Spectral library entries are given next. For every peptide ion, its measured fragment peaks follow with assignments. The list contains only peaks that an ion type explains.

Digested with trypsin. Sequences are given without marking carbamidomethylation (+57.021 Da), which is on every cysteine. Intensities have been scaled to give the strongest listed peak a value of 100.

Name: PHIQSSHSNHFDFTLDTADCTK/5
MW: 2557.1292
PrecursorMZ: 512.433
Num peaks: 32
187.14 7 int TL-CO
189.09 7 int DT-CO
199.07 9 int DT-H2O
201.12 12 int LD-CO
207.12 11 a_2
215.14 5 int TL
216.10 5 int QS
217.08 10 int DT
223.16 7 int HI-CO
229.12 10 int LD
230.15 8 y_2-H2O
235.12 77 b_2
248.16 25 y_2
251.15 10 int HI
262.08 3 int CT
263.10 3 int FD
276.06 9 int DC
348.20 8 b_3
408.19 38 y_3
463.21 6 b_12+++
476.26 7 b_4
505.21 3 y_4-H2O
523.22 100 y_4
594.25 61 y_5
694.31 15 b_12++
695.30 25 y_6
767.85 5 b_13++
792.32 14 y_7-H2O
809.36 7 b_14-H2O++
809.86 10 b_14-H2O++ isotope
810.33 11 y_7
905.41 6 y_8-H2O
Reliability: almost certain